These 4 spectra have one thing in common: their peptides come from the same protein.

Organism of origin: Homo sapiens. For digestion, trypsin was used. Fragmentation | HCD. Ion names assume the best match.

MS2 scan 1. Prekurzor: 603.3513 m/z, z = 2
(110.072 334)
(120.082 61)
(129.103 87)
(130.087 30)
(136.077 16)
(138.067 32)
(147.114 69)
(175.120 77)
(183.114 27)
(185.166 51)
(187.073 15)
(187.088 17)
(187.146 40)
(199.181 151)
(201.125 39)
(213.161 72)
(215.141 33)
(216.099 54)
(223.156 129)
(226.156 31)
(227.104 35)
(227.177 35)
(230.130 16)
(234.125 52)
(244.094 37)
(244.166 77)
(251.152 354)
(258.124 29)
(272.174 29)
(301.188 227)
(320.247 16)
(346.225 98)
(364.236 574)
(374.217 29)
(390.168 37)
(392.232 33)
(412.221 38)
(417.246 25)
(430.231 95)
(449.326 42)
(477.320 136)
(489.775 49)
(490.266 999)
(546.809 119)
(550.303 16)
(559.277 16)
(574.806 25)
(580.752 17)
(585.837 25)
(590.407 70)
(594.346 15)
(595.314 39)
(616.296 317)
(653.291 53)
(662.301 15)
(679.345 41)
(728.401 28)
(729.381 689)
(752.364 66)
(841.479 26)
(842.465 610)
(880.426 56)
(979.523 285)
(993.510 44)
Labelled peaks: 147.11 y1 +K, 244.17 y2 +P, 301.19 y3 +G, 430.23 y4 +E, 559.28 y5 +Q[+0.9840], 616.30 y6 +G, 729.38 y7 +L, 842.47 y8 +L, 979.52 y9 +H, 490.27 y9^2, 546.81 y10^2 +L, 227.18 b2 +IL, 364.24 b3 +H, 477.32 b4 +L, 590.41 b5 +L, 129.10 y1-H2O, 130.09 y1-NH3, 226.16 y2-H2O, 412.22 y4-H2O, 346.23 b3-H2O, 199.18 a2, 449.33 a4, 594.35 prec-H2O^2, 187.07 internal GQ[+0.9840], 223.16 internal LH-CO, 251.15 internal LH, 110.07 immonium H
Assignment: ILHLLGQ[+0.9840]EGPK
Estimated probability: 0.99
Other candidates: none in contention

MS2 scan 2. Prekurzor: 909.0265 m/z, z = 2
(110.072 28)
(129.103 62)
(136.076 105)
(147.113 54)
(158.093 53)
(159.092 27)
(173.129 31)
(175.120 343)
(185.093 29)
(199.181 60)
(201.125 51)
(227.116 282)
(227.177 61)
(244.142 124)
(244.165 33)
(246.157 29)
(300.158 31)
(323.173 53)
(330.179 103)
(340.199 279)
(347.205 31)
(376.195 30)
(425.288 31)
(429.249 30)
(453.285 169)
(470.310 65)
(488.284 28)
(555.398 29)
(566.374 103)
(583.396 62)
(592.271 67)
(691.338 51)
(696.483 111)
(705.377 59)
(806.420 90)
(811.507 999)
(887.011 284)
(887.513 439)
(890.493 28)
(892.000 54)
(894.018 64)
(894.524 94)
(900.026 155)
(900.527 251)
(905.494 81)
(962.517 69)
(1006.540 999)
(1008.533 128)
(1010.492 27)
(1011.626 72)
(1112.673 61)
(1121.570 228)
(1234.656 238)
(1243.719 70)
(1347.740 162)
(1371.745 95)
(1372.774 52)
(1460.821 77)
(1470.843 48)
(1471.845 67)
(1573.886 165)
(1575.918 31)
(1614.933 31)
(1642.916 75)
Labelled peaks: 175.12 y1 +R, 246.16 y2 +A, 347.21 y3 +T, 705.38 y6 +MQV, 806.42 y7 +T, 905.49 y8 +V, 1006.54 y9 +T, 1121.57 y10 +D, 1234.66 y11 +L, 1347.74 y12 +L, 1460.82 y13 +L, 1573.89 y14 +L, 244.14 b2 +SR, 470.31 b4 +LL, 583.40 b5 +L, 696.48 b6 +L, 811.51 b7 +D, 1011.63 b9 +TV, 1112.67 b10 +T, 1243.72 b11 +M, 1470.84 b13 +QV, 1642.92 b15 +TA, 158.09 y1-NH3, 330.18 y3-NH3, 429.25 y4-NH3, 227.12 b2-NH3, 340.20 b3-NH3, 453.29 b4-NH3, 566.37 b5-NH3, 555.40 a5, 1614.93 a15, 900.03 prec-H2O^2, 173.13 internal TV-CO, 199.18 internal LL-CO, 201.13 internal TV, 227.18 internal LL, 900.53 prec-H2O^2+i, 1471.85 b13+i
Assignment: SRLLLLDTVTMQVTAR
Estimated probability: 0.99
Other candidates: none in contention

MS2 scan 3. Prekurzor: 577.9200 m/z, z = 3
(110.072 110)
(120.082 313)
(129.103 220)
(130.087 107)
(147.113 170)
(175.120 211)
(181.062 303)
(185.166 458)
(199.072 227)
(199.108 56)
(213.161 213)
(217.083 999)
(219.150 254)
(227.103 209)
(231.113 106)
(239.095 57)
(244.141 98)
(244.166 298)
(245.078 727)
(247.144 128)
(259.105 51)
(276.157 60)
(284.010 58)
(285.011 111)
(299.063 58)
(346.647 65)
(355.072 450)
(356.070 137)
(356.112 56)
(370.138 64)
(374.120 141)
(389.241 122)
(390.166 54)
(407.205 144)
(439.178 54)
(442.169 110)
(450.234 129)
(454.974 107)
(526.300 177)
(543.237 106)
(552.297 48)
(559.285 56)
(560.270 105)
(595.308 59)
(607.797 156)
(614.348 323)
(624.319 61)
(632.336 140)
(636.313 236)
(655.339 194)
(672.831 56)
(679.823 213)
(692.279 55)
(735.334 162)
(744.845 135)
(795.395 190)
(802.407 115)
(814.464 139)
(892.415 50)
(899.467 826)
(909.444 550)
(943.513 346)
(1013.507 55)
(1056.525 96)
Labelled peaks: 147.11 y1 +K, 276.16 y2 +E, 389.24 y3 +L, 526.30 y4 +H, 655.34 y5 +Q[+0.9840], 802.41 y6 +F, 899.47 y7 +P, 450.23 y7^2, 1013.51 y8 +N, 607.80 y11^2 +GGS, 636.31 y12^2 +G, 679.82 y13^2 +S, 245.08 b2 +DE, 374.12 b3 +E, 129.10 y1-H2O, 130.09 y1-NH3, 735.33 y14-H2O^2, 356.11 b3-H2O, 217.08 a2, 259.11 internal GSN, 624.32 internal PFQ[+0.9840]HL, 110.07 immonium H, 120.08 immonium F
Assignment: DEESGGGSNPFQ[+0.9840]HLEK
Estimated probability: 0.90
Other candidates: none in contention

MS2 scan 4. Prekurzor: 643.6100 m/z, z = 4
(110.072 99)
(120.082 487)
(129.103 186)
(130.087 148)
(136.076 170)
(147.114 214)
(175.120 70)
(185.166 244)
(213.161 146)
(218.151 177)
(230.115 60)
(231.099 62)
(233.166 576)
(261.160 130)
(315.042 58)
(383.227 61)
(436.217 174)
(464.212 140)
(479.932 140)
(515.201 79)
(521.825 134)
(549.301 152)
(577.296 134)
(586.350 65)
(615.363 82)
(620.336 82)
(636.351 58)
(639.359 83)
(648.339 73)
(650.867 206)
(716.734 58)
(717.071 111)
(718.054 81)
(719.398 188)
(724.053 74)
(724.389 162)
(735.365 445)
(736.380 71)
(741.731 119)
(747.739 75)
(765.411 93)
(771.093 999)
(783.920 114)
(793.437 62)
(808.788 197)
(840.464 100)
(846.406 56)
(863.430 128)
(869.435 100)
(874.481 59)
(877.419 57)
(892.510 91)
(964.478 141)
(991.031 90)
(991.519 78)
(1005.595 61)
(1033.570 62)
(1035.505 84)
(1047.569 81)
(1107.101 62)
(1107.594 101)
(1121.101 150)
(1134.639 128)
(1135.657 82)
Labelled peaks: 147.11 y1 +K, 218.15 y2 +A, 521.83 y11^2, 586.35 y12^2 +E, 650.87 y13^2 +E, 719.40 y14^2 +H, 479.93 y14^3, 783.92 y15^2 +E, 840.46 y16^2 +L, 716.73 y20^3, 771.09 y21^3 +Y, 808.79 y22^3 +I, 261.16 b2 +FI, 793.44 b6, 892.51 b7 +V, 1005.60 b8 +L, 1134.64 b9 +E, 636.35 b10^2 +H, 724.05 b19^3, 1121.10 b20^2 +A, 747.74 b20^3, 129.10 y1-H2O, 130.09 y1-NH3, 233.17 a2, 639.36 prec-NH3^4, 185.17 internal VL-CO, 213.16 internal VL, 110.07 immonium H, 120.08 immonium F, 136.08 immonium Y, 717.07 y20^3+i, 724.39 b19^3+i
Assignment: FIYNRVVLEHEEVRAGAVSALAK
Estimated probability: 0.99
Other candidates: none in contention

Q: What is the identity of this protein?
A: Coatomer subunit gamma-1 (COPG1, Q9Y678).

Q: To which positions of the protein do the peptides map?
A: DEESGGGSNPFQHLEK (9-24), ILHLLGQEGPK (455-465), FIYNRVVLEHEEVRAGAVSALAK (475-497), SRLLLLDTVTMQVTAR (844-859).

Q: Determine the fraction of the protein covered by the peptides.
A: 8% of the protein: 66 of 874 residues.